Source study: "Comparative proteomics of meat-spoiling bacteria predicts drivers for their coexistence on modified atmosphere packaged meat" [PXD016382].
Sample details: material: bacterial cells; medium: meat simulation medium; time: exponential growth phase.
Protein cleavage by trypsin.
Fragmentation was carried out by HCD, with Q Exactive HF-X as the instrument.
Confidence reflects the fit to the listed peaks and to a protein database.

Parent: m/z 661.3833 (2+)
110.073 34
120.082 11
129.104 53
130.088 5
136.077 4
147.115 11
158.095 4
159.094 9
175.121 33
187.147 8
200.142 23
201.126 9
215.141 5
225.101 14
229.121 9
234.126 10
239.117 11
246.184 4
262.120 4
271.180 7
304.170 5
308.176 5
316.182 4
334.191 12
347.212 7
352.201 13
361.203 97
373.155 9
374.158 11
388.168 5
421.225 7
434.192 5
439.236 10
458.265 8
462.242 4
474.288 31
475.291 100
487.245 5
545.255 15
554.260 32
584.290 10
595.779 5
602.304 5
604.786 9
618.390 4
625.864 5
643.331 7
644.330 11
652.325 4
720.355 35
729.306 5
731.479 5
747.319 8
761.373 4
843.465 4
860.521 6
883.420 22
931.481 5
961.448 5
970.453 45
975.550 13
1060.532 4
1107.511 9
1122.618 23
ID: AKFN[Deamidated]EITASLVK (fairly high, 90%)
Calculated monoisotopic mass: 1320.7289 Da
Neutral mass: 1320.752 Da
Order taken from the database: T7-L10
Marked peaks: 120.08 immonium F, 129.10 y1-H2O, 130.09 y1-NH3, 147.12 y1, 200.14 b2, 246.18 y2, 347.21 b3, 462.24 b4, 618.39 y6, 625.86 y11^2+, 731.48 y7, 860.52 y8, 975.55 y9, 1122.62 y10